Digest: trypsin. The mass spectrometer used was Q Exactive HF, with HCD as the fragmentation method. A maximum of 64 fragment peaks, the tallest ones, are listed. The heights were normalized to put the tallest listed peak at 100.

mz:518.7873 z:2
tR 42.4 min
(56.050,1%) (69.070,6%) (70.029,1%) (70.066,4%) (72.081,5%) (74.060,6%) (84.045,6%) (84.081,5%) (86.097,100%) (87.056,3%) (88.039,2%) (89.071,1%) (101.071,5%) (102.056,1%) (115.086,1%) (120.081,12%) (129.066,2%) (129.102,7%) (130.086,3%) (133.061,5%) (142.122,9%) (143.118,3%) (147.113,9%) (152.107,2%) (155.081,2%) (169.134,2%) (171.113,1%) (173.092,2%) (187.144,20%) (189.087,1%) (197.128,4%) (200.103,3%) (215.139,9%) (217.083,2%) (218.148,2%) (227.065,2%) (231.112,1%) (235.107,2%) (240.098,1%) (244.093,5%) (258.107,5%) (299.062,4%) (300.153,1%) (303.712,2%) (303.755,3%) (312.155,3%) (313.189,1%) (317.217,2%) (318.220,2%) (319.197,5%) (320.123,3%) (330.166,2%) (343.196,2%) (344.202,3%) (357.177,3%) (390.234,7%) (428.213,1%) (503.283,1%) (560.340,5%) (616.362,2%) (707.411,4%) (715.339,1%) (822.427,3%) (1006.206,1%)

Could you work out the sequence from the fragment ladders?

The precursor m/z of 518.7873 at charge 2+ translates to a neutral mass of 1035.560 Da.

y series, read from the C-terminus, beginning at water plus a proton (19.018):
y1 147.113: +128.095 = K
y2 218.148: +71.035 = A
y3 319.197: +101.049 = T
y4 390.234: +71.037 = A
y6 560.340: +170.106 = a gap, perhaps A + V, or G + L/I
y7 707.411: +147.071 = F
Interval from the last y ion to the full peptide (MH+): 329.16 = a gap, not read here

For the b series, read from the N-terminus and start from a proton (1.007):
b2 215.139: +214.132 = a gap, perhaps L/I + T
b3 330.166: +115.027 = D

Partial sequence: [214.132]DF[170.106]ATAK.

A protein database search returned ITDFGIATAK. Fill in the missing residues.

- IT: calculated 214.132, observed 214.132
- GI: calculated 170.106, observed 170.106
Its calculated mass is 1035.560 Da, and the precursor gives 1035.560.

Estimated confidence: almost certain
Labelled peaks: 86.097 immonium L/I, 187.144 a2, 120.081 immonium F, 215.139 b2, 147.113 y1, 390.234 y4, 129.102 y1-H2O, 74.060 immonium T, 560.340 y6, 84.081 immonium K-NH3, 319.197 y3, 707.411 y7, 197.128 b2-H2O, 320.123 int. DFG, 130.086 y1-NH3, 143.118 int. GI-CO, 312.155 b3-H2O, 173.092 int. AT, 218.148 y2, 155.081 int. AT-H2O, 88.039 immonium D, 217.083 int. TD, 343.196 int. GIAT, 330.166 b3, 171.113 int. GI, 189.087 int. TD-CO